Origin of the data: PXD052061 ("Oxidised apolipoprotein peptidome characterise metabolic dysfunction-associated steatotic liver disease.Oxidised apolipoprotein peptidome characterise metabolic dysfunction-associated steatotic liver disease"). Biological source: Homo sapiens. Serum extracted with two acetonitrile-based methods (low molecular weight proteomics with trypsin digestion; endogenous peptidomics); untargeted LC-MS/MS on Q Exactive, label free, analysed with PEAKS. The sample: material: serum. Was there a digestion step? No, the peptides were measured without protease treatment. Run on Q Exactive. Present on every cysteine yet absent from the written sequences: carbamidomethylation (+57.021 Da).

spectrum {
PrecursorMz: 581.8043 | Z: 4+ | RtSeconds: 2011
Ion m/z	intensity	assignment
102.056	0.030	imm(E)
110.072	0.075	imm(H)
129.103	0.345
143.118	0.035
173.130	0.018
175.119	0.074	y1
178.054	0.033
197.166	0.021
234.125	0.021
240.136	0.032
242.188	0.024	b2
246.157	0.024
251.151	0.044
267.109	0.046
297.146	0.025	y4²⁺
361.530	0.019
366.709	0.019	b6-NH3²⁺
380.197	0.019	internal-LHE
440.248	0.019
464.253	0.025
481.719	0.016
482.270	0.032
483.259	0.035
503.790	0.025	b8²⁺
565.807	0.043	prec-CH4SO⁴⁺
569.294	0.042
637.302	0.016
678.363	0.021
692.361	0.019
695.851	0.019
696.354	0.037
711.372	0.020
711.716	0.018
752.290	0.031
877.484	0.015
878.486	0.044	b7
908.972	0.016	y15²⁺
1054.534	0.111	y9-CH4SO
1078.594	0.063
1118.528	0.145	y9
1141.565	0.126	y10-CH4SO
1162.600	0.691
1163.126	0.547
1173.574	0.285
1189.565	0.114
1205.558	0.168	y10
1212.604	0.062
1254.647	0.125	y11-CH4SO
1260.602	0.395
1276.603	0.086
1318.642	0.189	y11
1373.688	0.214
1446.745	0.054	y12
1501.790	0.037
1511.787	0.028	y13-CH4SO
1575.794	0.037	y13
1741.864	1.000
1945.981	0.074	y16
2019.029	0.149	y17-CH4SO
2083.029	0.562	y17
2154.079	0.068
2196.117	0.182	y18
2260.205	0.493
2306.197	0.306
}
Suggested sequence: KLHELQEKLSPLGEEM[Oxidation]RDR
Match confidence: confident, 99%
Alternatives: none close
Mods: oxidation on M16
Theoretical neutral mass: 2323.1954 Da
Precursor mass error: -3.2 ppm
Cleavages seen: 11 of 18
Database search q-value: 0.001
Source protein: Apolipoprotein A-I (APOA1, P02647)
Location: 157-175
Organism: Homo sapiens
Precursor neutral mass: 2323.188 Da
Order taken from the database: L5-Q6, P11-E15, M16-D18